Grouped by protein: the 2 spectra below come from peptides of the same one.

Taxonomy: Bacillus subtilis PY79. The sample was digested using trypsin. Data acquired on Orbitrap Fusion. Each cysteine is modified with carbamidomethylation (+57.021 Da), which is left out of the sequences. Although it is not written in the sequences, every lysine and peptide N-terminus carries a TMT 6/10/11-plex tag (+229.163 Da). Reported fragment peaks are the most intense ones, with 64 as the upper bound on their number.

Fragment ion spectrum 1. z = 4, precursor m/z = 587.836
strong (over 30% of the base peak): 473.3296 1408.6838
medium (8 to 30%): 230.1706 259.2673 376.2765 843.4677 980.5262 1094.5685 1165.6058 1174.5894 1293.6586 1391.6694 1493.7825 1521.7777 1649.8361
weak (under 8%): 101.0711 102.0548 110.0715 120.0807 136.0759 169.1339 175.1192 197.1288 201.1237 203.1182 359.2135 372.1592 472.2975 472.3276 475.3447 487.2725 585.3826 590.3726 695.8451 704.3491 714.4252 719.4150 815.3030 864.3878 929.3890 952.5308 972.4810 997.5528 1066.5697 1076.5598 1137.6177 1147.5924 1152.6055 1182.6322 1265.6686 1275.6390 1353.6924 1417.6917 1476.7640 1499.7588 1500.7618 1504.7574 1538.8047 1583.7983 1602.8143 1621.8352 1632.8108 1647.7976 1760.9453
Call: ELLEEHNAQDIQIIPK
Estimated probability: 0.99
Next best: none close
Fragment annotation: y1 376.28 | y2 473.33 | b1 359.21 | b2 472.30 | b3 585.38 | b4 714.43 | b5 843.47 | b6 980.53 | b7 1094.57 | b8 1165.61 | b9 1293.66 | b10 1408.68 | b11 1521.78 | b12 1649.84 | b7-H2O 1076.56 | b8-H2O 1147.59 | b10-NH3 1391.67 | b10-H2O^2+ 695.85 | b11-NH3 1504.76 | b12-NH3 1632.81 | a6 952.53 | a7 1066.57 | a8 1137.62 | a9 1265.67 | a11 1493.78 | a12 1621.84 | Imm-Q 101.07 | Imm-E 102.05 | Imm-H 110.07 | intact tag 230.17

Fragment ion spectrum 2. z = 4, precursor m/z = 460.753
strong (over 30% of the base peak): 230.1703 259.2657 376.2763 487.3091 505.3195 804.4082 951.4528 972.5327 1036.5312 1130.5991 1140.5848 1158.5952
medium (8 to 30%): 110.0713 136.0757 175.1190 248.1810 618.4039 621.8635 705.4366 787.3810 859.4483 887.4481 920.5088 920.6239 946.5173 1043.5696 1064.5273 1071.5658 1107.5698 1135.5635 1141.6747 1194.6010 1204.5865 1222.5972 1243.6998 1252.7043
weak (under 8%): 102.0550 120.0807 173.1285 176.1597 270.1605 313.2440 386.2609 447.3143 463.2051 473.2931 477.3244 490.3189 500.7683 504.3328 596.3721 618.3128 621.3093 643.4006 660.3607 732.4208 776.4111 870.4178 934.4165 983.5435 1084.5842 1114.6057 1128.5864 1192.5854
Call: STDRDM[+15.9949]IASLEK
Estimated probability: 0.99
Next best: none close
Fragment annotation: y1 376.28 | y2 505.32 | y3 618.40 | y4 705.44 | b5 804.41 | b7 1064.53 | b8 1135.56 | b9 1222.60 | y2-H2O 487.31 | b5-NH3 787.38 | b6-CH4SO 887.45 | b6-NH3 934.42 | b8-CH4SO 1071.57 | b9-CH4SO 1158.60 | b9-H2O 1204.59 | a5 776.41 | a7 1036.53 | a8 1107.57 | a9 1194.60 | Imm-E 102.06 | intact tag 230.17

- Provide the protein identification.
  Pyruvate kinase (pyk, P80885).

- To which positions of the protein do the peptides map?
  ELLEEHNAQDIQIIPK (205-220), STDRDMIASLEK (514-525).

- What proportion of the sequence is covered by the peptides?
  Coverage by residue: 28 of 585 (5%).